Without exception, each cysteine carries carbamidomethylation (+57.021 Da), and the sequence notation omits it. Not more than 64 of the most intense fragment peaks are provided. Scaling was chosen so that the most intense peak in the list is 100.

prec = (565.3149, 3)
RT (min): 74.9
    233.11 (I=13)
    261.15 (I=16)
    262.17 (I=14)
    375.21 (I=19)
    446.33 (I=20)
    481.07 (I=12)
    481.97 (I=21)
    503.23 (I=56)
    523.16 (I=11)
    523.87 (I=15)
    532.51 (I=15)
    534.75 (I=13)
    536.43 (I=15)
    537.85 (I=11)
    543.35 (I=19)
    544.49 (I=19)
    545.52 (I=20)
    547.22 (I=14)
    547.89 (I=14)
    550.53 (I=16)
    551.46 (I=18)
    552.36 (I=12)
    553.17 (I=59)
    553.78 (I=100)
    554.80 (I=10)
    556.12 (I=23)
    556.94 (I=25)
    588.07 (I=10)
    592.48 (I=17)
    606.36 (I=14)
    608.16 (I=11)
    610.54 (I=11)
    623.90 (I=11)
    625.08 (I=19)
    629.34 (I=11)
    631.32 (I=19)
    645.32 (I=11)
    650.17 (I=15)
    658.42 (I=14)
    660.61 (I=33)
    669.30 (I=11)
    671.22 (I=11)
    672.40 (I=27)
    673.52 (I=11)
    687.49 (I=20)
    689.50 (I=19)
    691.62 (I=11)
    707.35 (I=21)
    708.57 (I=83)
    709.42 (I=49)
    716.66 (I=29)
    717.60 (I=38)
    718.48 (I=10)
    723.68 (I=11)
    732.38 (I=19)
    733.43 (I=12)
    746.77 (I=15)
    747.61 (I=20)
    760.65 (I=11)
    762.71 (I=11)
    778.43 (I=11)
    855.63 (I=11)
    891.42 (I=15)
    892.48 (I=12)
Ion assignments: 233.11 a2+; 261.15 b2+; 262.17 y2+; 375.21 y3+; 446.33 y4+ or b8++; 481.97 b9++; 503.23 y5+; 532.51 b10++; 606.36 b5+; 625.08 b12++; 631.32 y6+; 660.61 b13++; 707.35 b6+; 717.60 y14++; 732.38 y7+; 760.65 b15++; 778.43 b7+; 891.42 b8+
Shortlist: {"FLTMLTAIATQGAISR": "very high"}
Modifications: none; Calculated mass: 1692.9233 Da; Mass error: -0.2 ppm; Explained intensity: 29%; Cleavages seen: 12 of 15; Source protein: Neuropilin-2 (Nrp2, O35375); Protein's organism: Mus musculus; Order not shown by the fragments: F1-L2, T3-L5

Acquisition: Species: Mus musculus. The sample: material: pulmonary artery smooth muscle cells; treatment: hypoxia. Digested with trypsin. Analysis was carried out on Orbitrap Fusion ETD. Low-resolution MS/MS; allow 0.5 m/z on fragment masses.